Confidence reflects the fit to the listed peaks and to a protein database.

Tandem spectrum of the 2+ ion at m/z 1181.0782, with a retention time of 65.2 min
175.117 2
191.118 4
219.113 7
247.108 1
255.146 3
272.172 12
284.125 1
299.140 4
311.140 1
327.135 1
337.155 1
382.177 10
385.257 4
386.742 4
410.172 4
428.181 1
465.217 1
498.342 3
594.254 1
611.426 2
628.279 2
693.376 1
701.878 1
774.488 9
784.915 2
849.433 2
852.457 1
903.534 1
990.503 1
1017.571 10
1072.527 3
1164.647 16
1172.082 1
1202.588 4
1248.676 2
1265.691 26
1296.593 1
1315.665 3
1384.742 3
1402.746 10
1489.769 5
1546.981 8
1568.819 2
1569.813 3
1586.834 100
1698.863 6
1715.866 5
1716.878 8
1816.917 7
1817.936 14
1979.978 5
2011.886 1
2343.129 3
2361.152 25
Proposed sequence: AFYYTEPSHTFNEYLLIPR - 0.99
Molecular formula: C113H157N25O31 | Explained intensity: 86% | Bonds covered: 17 of 18 | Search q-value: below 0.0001 | Protein match: IMP dehydrogenase (FUT82_03890, A0A0B7H1R5) | Measured neutral mass: 2360.142 Da
Annotated peaks:
175.117 y1
191.118 a2
219.113 b2
255.146 y2-17
272.172 y2
299.140 internal-YY-28
311.140 internal-FY
327.135 internal-YY
382.177 b3
385.257 y3
410.172 internal-YYT-18
428.181 internal-YYT
498.342 y4
611.426 y5
628.279 b5-18
701.878 y11(2+)
774.488 y6
784.915 y13-18(2+)
849.433 y14-18(2+)
903.534 y7
990.503 y16(2+)
1017.571 y8
1164.647 y9
1172.082 precursor-18(2+)
1248.676 y10-17
1265.691 y10
1384.742 y11-18
1402.746 y11
1489.769 y12
1568.819 y13-18
1569.813 y13-17
1586.834 y13
1698.863 y14-17
1715.866 y14
1716.878 y14 isotope
1816.917 y15
1979.978 y16
2361.152 precursor

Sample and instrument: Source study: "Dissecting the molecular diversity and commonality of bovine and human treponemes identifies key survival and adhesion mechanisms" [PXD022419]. Experimental condition: organism: Treponema phagedenis; material: cell pellet. Proteins were proteolysed with trypsin. The experiment used Q Exactive as its mass spectrometer.